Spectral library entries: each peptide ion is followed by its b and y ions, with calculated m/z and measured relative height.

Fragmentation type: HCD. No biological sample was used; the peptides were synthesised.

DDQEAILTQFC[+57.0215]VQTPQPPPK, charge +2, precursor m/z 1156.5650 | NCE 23
(341.218 m/z, 625) "y3+"
(438.271 m/z, 10000) "y4+"
(559.199 m/z, 4375) "b5+"
(663.382 m/z, 5625) "y6+"
(672.284 m/z, 7500) "b6+"
(764.430 m/z, 5000) "y7+"
(785.368 m/z, 5625) "b7+"
(886.415 m/z, 3125) "b8+"
(892.489 m/z, 3125) "y8+"
(991.557 m/z, 1875) "y9+"
(1014.474 m/z, 1875) "b9+"
(1151.588 m/z, 4375) "y10+"
(1161.542 m/z, 2500) "b10+"
(1298.656 m/z, 3750) "y11+"
(1420.641 m/z, 625) "b12+"
(1426.715 m/z, 2500) "y12+"
(1527.762 m/z, 2500) "y13+"
(1640.846 m/z, 1250) "y14+"

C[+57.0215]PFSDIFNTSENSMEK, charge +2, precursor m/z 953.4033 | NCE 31
(147.113 m/z, 1443) "y1+"
(258.091 m/z, 2474) "b2+"
(276.155 m/z, 1443) "y2+"
(405.159 m/z, 10000) "b3+"
(407.196 m/z, 1443) "y3+"
(492.191 m/z, 2474) "b4+"
(494.228 m/z, 1443) "y4+"
(607.218 m/z, 4434) "b5+"
(608.271 m/z, 1959) "y5+"
(720.302 m/z, 3506) "b6+"
(737.313 m/z, 1855) "y6+"
(824.345 m/z, 3298) "y7+"
(867.371 m/z, 1443) "b7+"
(873.388 m/z, 1959) "y15++"
(925.393 m/z, 3506) "y8+"
(981.413 m/z, 412) "b8+"
(1039.436 m/z, 6392) "y9+"
(1082.461 m/z, 412) "b9+"
(1169.493 m/z, 1031) "b10+"
(1186.505 m/z, 9795) "y10+"
(1298.536 m/z, 309) "b11+"
(1299.589 m/z, 2681) "y11+"
(1414.615 m/z, 2783) "y12+"
(1501.647 m/z, 3401) "y13+"
(1648.716 m/z, 1134) "y14+"

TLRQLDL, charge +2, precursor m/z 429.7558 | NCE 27
(132.102 m/z, 10000) "y1+"
(215.139 m/z, 1500) "b2+"
(247.129 m/z, 2500) "y2+"
(364.208 m/z, 2100) "b6++"
(371.240 m/z, 800) "b3+"
(499.299 m/z, 1801) "b4+"
(612.383 m/z, 3501) "b5+"
(644.373 m/z, 4099) "y5+"
(727.410 m/z, 9102) "b6+"

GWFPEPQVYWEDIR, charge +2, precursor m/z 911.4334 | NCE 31
(175.119 m/z, 700) "y1+"
(244.108 m/z, 10000) "b2+"
(288.203 m/z, 6499) "y2+"
(391.176 m/z, 900) "b3+"
(403.230 m/z, 600) "y3+"
(532.273 m/z, 700) "y4+"
(603.301 m/z, 5298) "y9++"
(617.272 m/z, 200) "b5+"
(716.349 m/z, 900) "y11++"
(718.352 m/z, 1801) "y5+"
(789.883 m/z, 1100) "y12++"
(881.415 m/z, 3501) "y6+"
(980.484 m/z, 2400) "y7+"
(1108.542 m/z, 700) "y8+"
(1205.595 m/z, 7798) "y9+"
(1334.638 m/z, 800) "y10+"
(1431.690 m/z, 5898) "y11+"
(1578.759 m/z, 200) "y12+"

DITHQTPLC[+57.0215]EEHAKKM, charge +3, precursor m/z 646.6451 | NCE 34
(150.058 m/z, 5698) "y1+"
(229.118 m/z, 4099) "b2+"
(278.153 m/z, 6699) "y2+"
(307.676 m/z, 3201) "y5++"
(330.166 m/z, 1200) "b3+"
(348.669 m/z, 1200) "b6++"
(372.197 m/z, 400) "y6++"
(397.196 m/z, 1801) "b7++"
(406.248 m/z, 2900) "y3+"
(467.225 m/z, 2500) "b4+"
(477.285 m/z, 2900) "y4+"
(516.734 m/z, 2500) "y8++"
(573.276 m/z, 800) "y9++"
(595.283 m/z, 5400) "b5+"
(614.344 m/z, 2700) "y5+"
(621.802 m/z, 4900) "y10++"
(672.326 m/z, 3601) "y11++"
(696.331 m/z, 10000) "b6+"
(731.325 m/z, 1801) "b12++"
(736.355 m/z, 2100) "y12++"
(743.387 m/z, 2100) "y6+"
(766.844 m/z, 1700) "b13++"
(793.384 m/z, 900) "b7+"
(804.885 m/z, 3301) "y13++"
(830.891 m/z, 1600) "b14++"
(855.409 m/z, 2700) "y14++"
(872.429 m/z, 1899) "y7+"
(894.939 m/z, 1200) "b15++"
(1032.460 m/z, 4299) "y8+"
(1066.499 m/z, 1600) "b9+"
(1242.597 m/z, 2000) "y10+"
(1324.584 m/z, 900) "b11+"

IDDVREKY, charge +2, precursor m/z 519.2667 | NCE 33
(182.081 m/z, 2100) "y1+"
(229.118 m/z, 1100) "b2+"
(310.176 m/z, 400) "y2+"
(344.145 m/z, 700) "b3+"
(347.698 m/z, 900) "y5++"
(405.211 m/z, 800) "y6++"
(462.725 m/z, 900) "y7++"
(595.320 m/z, 900) "y4+"
(599.315 m/z, 300) "b5+"
(694.388 m/z, 5801) "y5+"
(728.357 m/z, 300) "b6+"
(809.415 m/z, 4600) "y6+"
(856.452 m/z, 1000) "b7+"
(924.442 m/z, 10000) "y7+"

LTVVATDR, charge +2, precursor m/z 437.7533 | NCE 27
(175.119 m/z, 1100) "y1+"
(215.139 m/z, 3201) "b2+"
(281.153 m/z, 200) "y5++"
(290.146 m/z, 100) "y2+"
(314.207 m/z, 600) "b3+"
(330.687 m/z, 600) "y6++"
(391.194 m/z, 1300) "y3+"
(413.276 m/z, 300) "b4+"
(462.231 m/z, 7900) "y4+"
(561.299 m/z, 9399) "y5+"
(660.367 m/z, 10000) "y6+"
(761.415 m/z, 2500) "y7+"

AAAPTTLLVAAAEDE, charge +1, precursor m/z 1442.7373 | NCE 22
(513.267 m/z, 100) "b6+"
(605.241 m/z, 200) "y6+"
(626.351 m/z, 1300) "b7+"
(704.310 m/z, 500) "y7+"
(739.435 m/z, 3401) "b8+"
(817.394 m/z, 1100) "y8+"
(838.503 m/z, 10000) "b9+"
(909.540 m/z, 8301) "b10+"
(930.478 m/z, 300) "y9+"
(980.578 m/z, 8398) "b11+"
(1031.526 m/z, 200) "y10+"
(1051.615 m/z, 6001) "b12+"
(1180.657 m/z, 3999) "b13+"
(1229.626 m/z, 1500) "y12+"
(1295.684 m/z, 1801) "b14+"
(1300.663 m/z, 700) "y13+"

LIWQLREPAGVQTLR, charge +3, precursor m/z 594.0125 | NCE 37
(175.119 m/z, 1100) "y1+"
(227.175 m/z, 600) "b2+"
(288.203 m/z, 200) "y2+"
(389.251 m/z, 200) "y3+"
(421.248 m/z, 100) "y8++"
(517.309 m/z, 900) "y4+"
(563.820 m/z, 500) "y10++"
(616.378 m/z, 200) "y5+"
(620.362 m/z, 1700) "y11++"
(673.399 m/z, 900) "y6+"
(684.391 m/z, 2700) "y12++"
(744.436 m/z, 400) "y7+"
(777.431 m/z, 10000) "y13++"
(833.973 m/z, 1200) "y14++"
(841.489 m/z, 1500) "y8+"
(970.532 m/z, 600) "y9+"

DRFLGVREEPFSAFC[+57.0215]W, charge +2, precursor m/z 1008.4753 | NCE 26
(272.135 m/z, 200) "b2+"
(365.128 m/z, 1000) "y2+"
(512.196 m/z, 200) "y3+"
(532.288 m/z, 100) "b4+"
(551.786 m/z, 300) "b9++"
(670.265 m/z, 100) "y5+"
(673.846 m/z, 200) "b11++"
(688.378 m/z, 200) "b6+"
(717.362 m/z, 300) "b12++"
(752.881 m/z, 200) "b13++"
(826.415 m/z, 500) "b14++"
(844.479 m/z, 300) "b7+"
(906.430 m/z, 1000) "b15++"
(914.387 m/z, 1400) "y7+"
(950.962 m/z, 10000) "y15++"
(973.521 m/z, 500) "b8+"
(1043.429 m/z, 200) "y8+"
(1102.564 m/z, 1000) "b9+"

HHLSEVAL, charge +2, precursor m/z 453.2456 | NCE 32
(132.102 m/z, 8701) "y1+"
(203.139 m/z, 4900) "y2+"
(238.124 m/z, 400) "b4++"
(275.125 m/z, 5698) "b2+"
(302.646 m/z, 2600) "b5++"
(352.180 m/z, 800) "b6++"
(388.209 m/z, 2000) "b3+"
(475.241 m/z, 1100) "b4+"
(604.284 m/z, 10000) "b5+"
(703.352 m/z, 6499) "b6+"
(774.389 m/z, 2600) "b7+"

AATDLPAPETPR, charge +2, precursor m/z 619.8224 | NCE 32
(143.081 m/z, 600) "b2+"
(244.129 m/z, 300) "b3+"
(272.172 m/z, 200) "y2+"
(359.156 m/z, 1200) "b4+"
(373.219 m/z, 400) "y3+"
(384.206 m/z, 500) "y7++"
(440.748 m/z, 200) "y8++"
(472.240 m/z, 500) "b5+"
(599.315 m/z, 1300) "y5+"
(670.352 m/z, 500) "y6+"
(767.405 m/z, 10000) "y7+"
(880.489 m/z, 500) "y8+"
(995.516 m/z, 400) "y9+"
(1096.563 m/z, 100) "y10+"

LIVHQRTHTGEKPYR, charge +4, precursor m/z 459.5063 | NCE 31
(175.119 m/z, 500) "y1+"
(218.121 m/z, 600) "y3++"
(227.175 m/z, 1100) "b2+"
(338.182 m/z, 300) "y2+"
(375.201 m/z, 100) "y6++"
(415.555 m/z, 100) "y10+++"
(425.725 m/z, 500) "y7++"
(435.235 m/z, 2000) "y3+"
(458.241 m/z, 500) "y11+++"
(503.927 m/z, 5898) "y12+++"
(536.950 m/z, 10000) "y13+++"
(563.330 m/z, 500) "y4+"
(574.645 m/z, 3101) "y14+++"
(622.828 m/z, 500) "y10++"
(636.844 m/z, 400) "b11++"
(686.858 m/z, 2300) "y11++"
(692.373 m/z, 200) "y5+"
(700.891 m/z, 200) "b12++"
(749.394 m/z, 600) "y6+"
(755.387 m/z, 1000) "y12++"
(850.442 m/z, 400) "y7+"